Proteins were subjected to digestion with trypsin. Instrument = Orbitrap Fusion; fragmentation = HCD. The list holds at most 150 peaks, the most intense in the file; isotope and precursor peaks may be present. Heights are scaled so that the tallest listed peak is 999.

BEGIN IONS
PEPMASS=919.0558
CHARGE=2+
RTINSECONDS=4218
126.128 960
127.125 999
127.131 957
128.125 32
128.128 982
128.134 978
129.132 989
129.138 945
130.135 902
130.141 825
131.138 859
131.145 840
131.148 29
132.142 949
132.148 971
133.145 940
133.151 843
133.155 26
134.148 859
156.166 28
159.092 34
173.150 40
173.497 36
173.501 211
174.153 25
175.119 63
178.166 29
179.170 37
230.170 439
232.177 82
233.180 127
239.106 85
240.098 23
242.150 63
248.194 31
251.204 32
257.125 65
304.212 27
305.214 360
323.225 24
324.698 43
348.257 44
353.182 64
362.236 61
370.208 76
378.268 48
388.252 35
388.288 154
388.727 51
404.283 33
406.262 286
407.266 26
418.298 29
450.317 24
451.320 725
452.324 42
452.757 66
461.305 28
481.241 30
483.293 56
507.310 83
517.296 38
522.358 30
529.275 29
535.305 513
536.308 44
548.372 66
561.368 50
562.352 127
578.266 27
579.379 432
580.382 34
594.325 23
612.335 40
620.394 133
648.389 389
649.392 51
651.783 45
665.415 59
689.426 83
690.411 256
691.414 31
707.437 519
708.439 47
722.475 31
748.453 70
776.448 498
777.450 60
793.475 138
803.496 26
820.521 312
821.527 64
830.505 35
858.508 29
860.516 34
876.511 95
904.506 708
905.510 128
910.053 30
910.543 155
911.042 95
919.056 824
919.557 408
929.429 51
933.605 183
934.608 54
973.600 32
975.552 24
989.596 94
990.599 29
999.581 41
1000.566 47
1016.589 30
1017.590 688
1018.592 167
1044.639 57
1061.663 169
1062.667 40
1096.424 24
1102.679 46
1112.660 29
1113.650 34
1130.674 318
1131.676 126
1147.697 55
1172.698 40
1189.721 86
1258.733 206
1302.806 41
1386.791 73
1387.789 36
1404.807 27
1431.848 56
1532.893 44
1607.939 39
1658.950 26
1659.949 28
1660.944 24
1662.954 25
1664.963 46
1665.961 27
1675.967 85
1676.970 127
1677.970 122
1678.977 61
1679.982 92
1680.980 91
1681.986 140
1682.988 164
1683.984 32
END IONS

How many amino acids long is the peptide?
10 residues in total.

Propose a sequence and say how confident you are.
(tmtpro)-TELQQLIQQK(tmtpro) [firm, 99%]

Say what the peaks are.
126.13 (tag reporter); 127.13 (tag reporter); 127.13 (tag reporter); 128.13 (tag reporter); 128.13 (tag reporter); 128.13 (tag reporter); 129.13 (tag reporter); 129.14 (tag reporter); 130.14 (tag reporter); 130.14 (tag reporter); 131.14 (tag reporter); 131.15 (tag reporter); 131.15 (tag reporter); 132.14 (tag reporter); 132.15 (tag reporter); 133.15 (tag reporter); 133.15 (tag reporter); 133.16 (tag reporter); 134.15 (tag reporter); 242.15 (LQ internal); 257.13 (QQ internal); 305.21 (intact tag); 370.21 (LQQ internal); 378.27 (a1); 406.26 (b1); 407.27 (b1 M+1); 451.32 (y1); 452.32 (y1 M+1); 483.29 (LQQL internal); 507.31 (a2); 517.30 (b2-H2O); 535.31 (b2); 536.31 (b2 M+1); 561.37 (y2-H2O); 562.35 (y2-NH3); 579.38 (y2); 580.38 (y2 M+1); 620.39 (a3); 648.39 (b3); 649.39 (b3 M+1); 689.43 (y3-H2O); 690.41 (y3-NH3); 691.41 (y3-NH3 M+1); 707.44 (y3); 708.44 (y3 M+1); 748.45 (a4); 776.45 (b4); 777.45 (b4 M+1); 803.50 (y4-NH3); 820.52 (y4); 821.53 (y4 M+1); 876.51 (a5); 904.51 (b5); 905.51 (b5 M+1); 910.05 (p-H2O++); 910.54 (p-NH3++); 911.04 (p-NH3++ M+1); 919.06 (p++); 919.56 (p++ M+1); 933.61 (y5); 934.61 (y5 M+1); 989.60 (a6); 990.60 (a6 M+1); 999.58 (b6-H2O); 1000.57 (b6-NH3); 1017.59 (b6); 1018.59 (b6 M+1); 1044.64 (y6-NH3); 1061.66 (y6); 1062.67 (y6 M+1); 1102.68 (a7); 1112.66 (b7-H2O); 1113.65 (b7-NH3); 1130.67 (b7); 1131.68 (b7 M+1); 1172.70 (y7-NH3); 1189.72 (y7); 1258.73 (b8); 1302.81 (y8); 1386.79 (b9); 1387.79 (b9 M+1); 1431.85 (y9)

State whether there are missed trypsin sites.
No missed sites.